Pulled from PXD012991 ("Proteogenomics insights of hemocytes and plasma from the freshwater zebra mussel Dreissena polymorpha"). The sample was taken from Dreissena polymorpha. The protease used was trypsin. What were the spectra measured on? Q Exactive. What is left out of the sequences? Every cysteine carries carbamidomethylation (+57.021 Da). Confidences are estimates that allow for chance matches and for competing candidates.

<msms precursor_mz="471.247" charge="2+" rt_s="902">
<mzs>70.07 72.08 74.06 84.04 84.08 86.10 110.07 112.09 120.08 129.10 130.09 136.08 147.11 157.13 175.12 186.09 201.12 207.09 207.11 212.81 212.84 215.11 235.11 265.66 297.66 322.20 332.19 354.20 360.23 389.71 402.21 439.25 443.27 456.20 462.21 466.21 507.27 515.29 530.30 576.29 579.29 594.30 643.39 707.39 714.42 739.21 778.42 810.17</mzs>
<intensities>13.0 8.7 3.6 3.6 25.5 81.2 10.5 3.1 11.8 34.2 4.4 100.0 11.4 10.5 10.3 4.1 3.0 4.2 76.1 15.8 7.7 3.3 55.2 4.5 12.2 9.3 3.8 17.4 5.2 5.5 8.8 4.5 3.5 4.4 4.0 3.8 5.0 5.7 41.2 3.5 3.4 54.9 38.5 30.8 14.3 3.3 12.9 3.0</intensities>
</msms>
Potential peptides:
#1 YAISM(+15.99)GRK [0.99]
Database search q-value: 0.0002 | Taxon: Dreissena polymorpha | Residues the ladder does not order: G6-R7
Fragment assignments:
136.08  immonium Y
86.10  immonium L/I
207.11  a2
235.11  b2
594.30  y5
530.30  y5-CH4SO
643.39  y6-CH4SO
129.10  y1-H2O
707.39  y6
84.08  immonium K-NH3
354.20  y6²⁺
778.42  y7
297.66  y5²⁺
147.11  y1
322.20  y6-CH4SO²⁺
389.71  y7²⁺
360.23  y3
507.27  y4
265.66  y5-CH4SO²⁺
439.25  precursor-CH4SO²⁺
130.09  y1-NH3
576.29  y5-H2O
443.27  y4-CH4SO
112.09  immonium R-NH3
201.12  int(IS)